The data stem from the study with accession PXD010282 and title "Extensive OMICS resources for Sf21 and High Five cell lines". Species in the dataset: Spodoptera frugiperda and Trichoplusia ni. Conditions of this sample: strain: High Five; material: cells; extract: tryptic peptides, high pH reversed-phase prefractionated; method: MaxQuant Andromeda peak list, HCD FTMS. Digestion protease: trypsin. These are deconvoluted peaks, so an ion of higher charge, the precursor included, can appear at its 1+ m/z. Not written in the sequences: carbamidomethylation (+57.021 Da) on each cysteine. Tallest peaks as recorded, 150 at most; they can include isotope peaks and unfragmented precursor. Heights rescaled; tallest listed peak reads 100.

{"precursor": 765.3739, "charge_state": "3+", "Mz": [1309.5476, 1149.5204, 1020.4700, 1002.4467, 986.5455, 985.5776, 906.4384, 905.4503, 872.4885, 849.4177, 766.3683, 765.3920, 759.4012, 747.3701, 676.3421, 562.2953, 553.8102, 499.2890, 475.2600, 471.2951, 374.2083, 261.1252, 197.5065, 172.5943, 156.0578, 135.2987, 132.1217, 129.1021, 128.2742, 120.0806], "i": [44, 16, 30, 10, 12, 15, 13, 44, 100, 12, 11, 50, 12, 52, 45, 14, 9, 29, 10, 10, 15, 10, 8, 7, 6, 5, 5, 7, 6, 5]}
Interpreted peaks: {"475.26": "y(4)", "562.30": "y(5)", "676.34": "y(6)", "747.37": "y(7)", "905.45": "y(9)", "1020.47": "y(10)", "1149.52": "y(11)", "1309.55": "y(12)", "499.29": "b(5)", "759.40": "b(7)", "872.49": "b(8)", "985.58": "b(9)", "1002.45": "y(10)-H2O", "471.30": "a(5)", "261.13": "internal-PY", "374.21": "internal-PYI"}
Best match: KGDVVPYIICEDGTANSATQR (99%)
Modified residues: only the fixed ones
Monoisotopic mass: 2293.1009 Da
Intensity explained: 74%
Cleavages seen: 11 of 20
Neutral mass: 2293.100 Da
Order not fixed by the main ion series: K1-V5, P6-Y7, G13-T14, A18-R21